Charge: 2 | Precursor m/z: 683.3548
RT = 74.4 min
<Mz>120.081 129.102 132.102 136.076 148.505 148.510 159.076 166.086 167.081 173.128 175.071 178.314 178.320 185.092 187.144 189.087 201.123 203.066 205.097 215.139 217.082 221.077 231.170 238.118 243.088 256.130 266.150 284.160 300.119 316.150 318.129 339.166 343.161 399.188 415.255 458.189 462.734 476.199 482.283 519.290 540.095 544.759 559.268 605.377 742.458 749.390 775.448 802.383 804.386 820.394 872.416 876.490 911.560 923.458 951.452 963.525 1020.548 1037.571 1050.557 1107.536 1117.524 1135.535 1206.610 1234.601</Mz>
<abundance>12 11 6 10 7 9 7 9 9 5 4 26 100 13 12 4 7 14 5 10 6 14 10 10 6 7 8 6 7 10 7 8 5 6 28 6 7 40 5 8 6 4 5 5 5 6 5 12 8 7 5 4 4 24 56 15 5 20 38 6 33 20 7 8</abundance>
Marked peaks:
132.102,y1 +L
231.170,y2 +V
415.255,y4 +PS
775.448,y7 +RGF
876.490,y8 +T
963.525,y9 +S
1050.557,y10 +S
203.066,b2 +SD
316.150,b3 +I
804.386,b8
951.452,b9 +F
1135.535,b11 +PS
1234.601,b12 +V
1117.524,b11-H2O
559.268,b11-H2O(2+)
175.071,a2
923.458,a9
1107.536,a11
1206.610,a12
266.150,int PSV-H2O
284.160,int PSV
120.081,immonium F
Candidate: SDISSTRGFPSVL (0.99)
Calculated monoisotopic mass: 1364.6936 Da
Mass error: +1.1 ppm
Bond coverage: 9 of 12
Protein: Immunoglobulin heavy constant mu (IGHM, P01871)
Protein's organism: Homo sapiens
Order taken from the database: S1-D2, R7-G8, P10-S11

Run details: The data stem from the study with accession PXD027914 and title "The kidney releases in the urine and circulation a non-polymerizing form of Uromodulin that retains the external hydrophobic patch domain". The sample was prepared from Homo sapiens. Sample conditions: method: Orbitrap Fusion Lumos, chymotrypsin digest, EThcD. The proteins underwent chymotrypsin digestion. These are HCD spectra.